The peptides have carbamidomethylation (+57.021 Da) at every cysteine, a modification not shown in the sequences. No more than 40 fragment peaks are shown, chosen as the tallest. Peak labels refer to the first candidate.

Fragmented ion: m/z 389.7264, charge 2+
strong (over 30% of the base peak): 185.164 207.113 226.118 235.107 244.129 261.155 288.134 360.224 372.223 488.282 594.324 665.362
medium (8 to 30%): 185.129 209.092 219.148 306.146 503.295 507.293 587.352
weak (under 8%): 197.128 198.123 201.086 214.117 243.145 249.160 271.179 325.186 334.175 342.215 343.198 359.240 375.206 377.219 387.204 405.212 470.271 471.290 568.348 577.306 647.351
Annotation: 261.155 = y2 | 288.134 = internal ASF-H2O | 360.224 = y3 | 665.362 = y6 | 594.324 = y5 | 244.129 = y2-NH3 | 185.129 = b2 | 306.146 = internal ASF | 507.293 = y4 | 243.145 = y2-H2O | 647.351 = y6-H2O | 343.198 = y3-NH3 | 334.175 = internal SFV | 405.212 = internal ASFV | 342.215 = y3-H2O
First choice: IASFVNK (0.99)
Modifications: none
Calculated monoisotopic mass: 777.4385 Da
Explained intensity: 50%
Backbone bonds with an ion: 5 of 6
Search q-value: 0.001
Taxon: Homo sapiens
Measured neutral mass: 777.438 Da
Order not fixed by the main ion series: N6-K7

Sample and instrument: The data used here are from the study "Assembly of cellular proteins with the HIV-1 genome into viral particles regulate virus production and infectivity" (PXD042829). Sample origin: Homo sapiens. The study profiles the host RNA-binding proteins bound to the HIV-1 genomic RNA inside virions, using in virion RNA interactome capture (UV cross-linking and oligo(dT) capture of particles from infected SupT1 cells, against non-irradiated and mock controls). Further datasets are the Rev protein interactome (Flag IP from infected SupT1 cells against untagged Rev), PURA/PURB-EGFP interactomes in Jurkat cells, and the SupT1 whole-cell proteome. Sample conditions: strain: SupT1; material: Flag immunoprecipitate from cell lysate. Protein cleavage by trypsin. Data were collected on Q Exactive. Multiply charged fragments may be listed at their singly charged m/z, since the data were charge-deconvoluted.